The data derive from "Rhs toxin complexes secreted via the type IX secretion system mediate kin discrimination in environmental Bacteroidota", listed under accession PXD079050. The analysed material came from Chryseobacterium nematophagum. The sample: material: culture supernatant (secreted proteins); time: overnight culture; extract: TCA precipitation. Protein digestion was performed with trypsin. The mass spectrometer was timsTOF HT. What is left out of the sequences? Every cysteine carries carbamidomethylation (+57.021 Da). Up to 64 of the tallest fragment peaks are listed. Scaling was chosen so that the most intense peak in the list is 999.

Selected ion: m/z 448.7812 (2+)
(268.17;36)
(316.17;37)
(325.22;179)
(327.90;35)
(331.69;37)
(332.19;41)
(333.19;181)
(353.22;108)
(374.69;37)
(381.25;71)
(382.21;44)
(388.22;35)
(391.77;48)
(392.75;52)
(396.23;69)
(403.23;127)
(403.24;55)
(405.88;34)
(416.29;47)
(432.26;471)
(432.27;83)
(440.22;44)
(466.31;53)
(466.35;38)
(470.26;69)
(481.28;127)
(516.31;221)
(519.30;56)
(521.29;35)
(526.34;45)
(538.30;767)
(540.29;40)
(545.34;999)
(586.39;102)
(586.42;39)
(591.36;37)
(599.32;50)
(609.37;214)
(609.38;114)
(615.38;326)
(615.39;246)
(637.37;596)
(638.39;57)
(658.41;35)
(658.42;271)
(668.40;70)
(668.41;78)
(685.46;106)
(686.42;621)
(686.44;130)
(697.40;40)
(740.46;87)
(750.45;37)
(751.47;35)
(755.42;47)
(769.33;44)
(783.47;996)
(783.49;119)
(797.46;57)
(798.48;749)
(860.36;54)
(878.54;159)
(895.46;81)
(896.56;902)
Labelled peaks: 332.19: y3 +GQK; 403.23: y4 +A; 516.31: y5 +I; 615.38: y6 +V; 686.42: y7 +A; 783.47: y8 +P; 381.25: b4; 750.45: b8; 896.56: prec; 268.17: internal PAV
Candidate: LPAVIAGQK
Est. probability: 99%
Modified residues: none; Elemental formula: C41H73N11O11; Theoretical neutral mass: 895.5491 Da; Error: -1.4 ppm; Explained intensity: 31%; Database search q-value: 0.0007; Protein's organism: Chryseobacterium nematophagum; Precursor neutral mass: 895.548 Da